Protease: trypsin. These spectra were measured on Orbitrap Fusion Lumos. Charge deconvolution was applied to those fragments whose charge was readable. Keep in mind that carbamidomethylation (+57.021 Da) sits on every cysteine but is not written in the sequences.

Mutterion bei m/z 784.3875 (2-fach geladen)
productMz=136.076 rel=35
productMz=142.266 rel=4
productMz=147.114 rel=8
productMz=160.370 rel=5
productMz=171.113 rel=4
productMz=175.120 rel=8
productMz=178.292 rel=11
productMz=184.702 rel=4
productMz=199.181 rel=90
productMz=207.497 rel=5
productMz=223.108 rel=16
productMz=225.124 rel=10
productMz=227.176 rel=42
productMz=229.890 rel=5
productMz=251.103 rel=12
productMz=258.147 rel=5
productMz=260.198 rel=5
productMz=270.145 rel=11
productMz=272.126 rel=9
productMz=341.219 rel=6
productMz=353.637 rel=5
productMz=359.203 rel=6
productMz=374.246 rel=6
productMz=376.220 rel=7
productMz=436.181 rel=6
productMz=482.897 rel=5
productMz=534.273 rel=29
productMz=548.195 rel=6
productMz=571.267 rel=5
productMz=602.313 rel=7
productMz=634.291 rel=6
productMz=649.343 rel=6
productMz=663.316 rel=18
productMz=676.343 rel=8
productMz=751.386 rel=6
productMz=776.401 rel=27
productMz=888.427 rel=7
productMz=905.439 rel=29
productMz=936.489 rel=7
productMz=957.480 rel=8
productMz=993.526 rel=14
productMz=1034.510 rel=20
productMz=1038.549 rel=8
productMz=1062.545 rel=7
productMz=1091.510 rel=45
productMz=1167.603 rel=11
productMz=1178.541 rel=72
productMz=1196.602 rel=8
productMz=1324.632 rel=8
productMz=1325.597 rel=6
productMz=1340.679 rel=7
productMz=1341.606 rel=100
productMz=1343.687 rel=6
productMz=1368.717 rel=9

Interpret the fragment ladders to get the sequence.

Charge 2+ and m/z 784.3875 put the neutral mass of the precursor at 1566.760 Da.

y ions read from the C-terminal end; the starting point is water plus a proton (19.018):
y1 147.114: +128.096 = K
y2 260.198: +113.084 = L/I
y3 374.246: +114.048 = N
y4 534.273: +160.027 = C(+57.02)
y5 663.316: +129.043 = E
y6 776.401: +113.085 = L/I
y7 905.439: +129.038 = E
y? 1091.510: +186.071 = a gap consistent with W, or A + D, or E + G
y? 1178.541: +87.031 = S
y? 1341.606: +163.065 = Y
MH+ minus the last y ion: 226.16 = possibly L/I + L/I

b ladder, starting at 1.007 for a proton, read from the N-terminus:
b2 227.176: +226.169 = possibly L/I + L/I
b? 1034.510: +807.334 = a gap of unknown composition

Partial sequence: [226.169 Da]YS[186.071 Da]ELECNLK. Any L could be I.

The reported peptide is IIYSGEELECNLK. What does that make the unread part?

- II: calculated 226.168, observed 226.169
- GE: calculated 186.064, observed 186.071
The peptide's calculated mass is 1566.760 Da.

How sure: almost certain
Fragment annotation: y11 1341.606, a2 199.181, y10 1178.541, y9 1091.510, b2 227.176, immonium Y 136.076, y7 905.439, y4 534.273, y6 776.401, b9 1034.510, y5 663.316, internal YS-CO 223.108, internal YS 251.103, y1 147.114, y3 374.246, y2 260.198